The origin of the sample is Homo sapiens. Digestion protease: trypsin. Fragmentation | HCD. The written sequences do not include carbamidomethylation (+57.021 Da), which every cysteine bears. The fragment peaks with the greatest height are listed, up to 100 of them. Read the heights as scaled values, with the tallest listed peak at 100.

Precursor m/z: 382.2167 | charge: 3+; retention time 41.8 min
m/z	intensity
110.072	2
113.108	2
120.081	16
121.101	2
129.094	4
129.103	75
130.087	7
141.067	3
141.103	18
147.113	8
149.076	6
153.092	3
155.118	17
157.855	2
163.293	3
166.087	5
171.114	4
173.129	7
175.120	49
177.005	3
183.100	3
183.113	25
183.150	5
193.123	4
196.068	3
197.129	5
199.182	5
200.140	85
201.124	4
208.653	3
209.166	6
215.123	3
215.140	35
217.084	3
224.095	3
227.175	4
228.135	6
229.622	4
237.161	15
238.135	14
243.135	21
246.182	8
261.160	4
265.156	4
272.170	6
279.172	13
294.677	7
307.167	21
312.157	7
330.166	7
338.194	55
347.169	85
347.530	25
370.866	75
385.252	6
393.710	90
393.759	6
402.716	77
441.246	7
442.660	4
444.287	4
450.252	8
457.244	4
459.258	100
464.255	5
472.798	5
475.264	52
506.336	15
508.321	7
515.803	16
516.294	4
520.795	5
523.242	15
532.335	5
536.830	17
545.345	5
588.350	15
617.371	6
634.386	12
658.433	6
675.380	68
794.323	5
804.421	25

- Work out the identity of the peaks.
  173.129 [internal SL-CO], 175.120 [y1], 183.113 [internal SL-H2O], 199.182 [internal LL-CO], 200.140 [a2], 201.124 [internal SL], 215.140 [internal LE-CO], 217.084 [internal ES], 227.175 [internal LL], 228.135 [b2], 229.622 [y4-NH3++], 238.135 [y4++], 243.135 [internal LE], 294.677 [y5++], 312.157 [internal LES-H2O], 330.166 [internal LES], 338.194 [y6++], 347.169 [y3], 393.710 [y7-H2O++], 402.716 [y7++], 450.252 [y8-H2O++], 459.258 [y8++], 475.264 [y4], 515.803 [y9++], 588.350 [y5], 675.380 [y6], 804.421 [y7]

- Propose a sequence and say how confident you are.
  NLLESLKGN(deam)R
Probability correct: 99%

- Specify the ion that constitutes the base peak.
  Ion y8++ is the peak at m/z 459.258: the last 8 residues (LESLKGNR), charge 2+.

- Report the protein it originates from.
  Poly(A) RNA polymerase, mitochondrial (MTPAP, Q9NVV4), residues 556 to 565.

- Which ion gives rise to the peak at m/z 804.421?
  m/z 804.421 is y7: the last 7 residues (ESLKGNR), charge 1+.